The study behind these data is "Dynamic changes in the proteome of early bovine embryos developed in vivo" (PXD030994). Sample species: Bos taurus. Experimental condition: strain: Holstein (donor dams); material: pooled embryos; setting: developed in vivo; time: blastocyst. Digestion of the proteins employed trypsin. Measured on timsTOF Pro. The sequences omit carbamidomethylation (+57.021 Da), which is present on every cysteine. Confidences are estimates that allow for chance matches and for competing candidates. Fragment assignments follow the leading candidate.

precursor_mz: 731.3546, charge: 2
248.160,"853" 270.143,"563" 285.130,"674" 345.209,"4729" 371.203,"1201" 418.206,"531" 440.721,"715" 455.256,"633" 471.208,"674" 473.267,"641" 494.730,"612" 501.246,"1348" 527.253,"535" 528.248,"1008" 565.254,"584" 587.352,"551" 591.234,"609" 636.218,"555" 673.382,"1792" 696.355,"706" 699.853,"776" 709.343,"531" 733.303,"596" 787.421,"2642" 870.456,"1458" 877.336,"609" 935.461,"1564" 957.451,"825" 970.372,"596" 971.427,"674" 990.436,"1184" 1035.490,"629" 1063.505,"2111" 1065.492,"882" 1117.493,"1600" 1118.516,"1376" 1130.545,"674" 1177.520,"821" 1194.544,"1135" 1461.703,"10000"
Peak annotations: 248.160 -> y2 | 345.209 -> y3 | 473.267 -> y4 | 673.382 -> y6 | 787.421 -> y7 | 1063.505 -> y9 | 1194.544 -> y10 | 528.248 -> b5 | 1117.493 -> b10 | 455.256 -> y4-H2O | 870.456 -> y8-CH4SO | 1130.545 -> y10-CH4SO | 1177.520 -> y10-NH3 | 971.427 -> b9-H2O | 1461.703 -> p
Candidate: GPIMEM[Oxidation]NSIQPTK (prob. 99%)
Modifications: oxidation on M6
Molecular formula: C61H104N16O21S2
Theoretical neutral mass: 1460.7003 Da
Error: -3.9 ppm
Matched intensity: 61%
Bonds covered: 8 of 12
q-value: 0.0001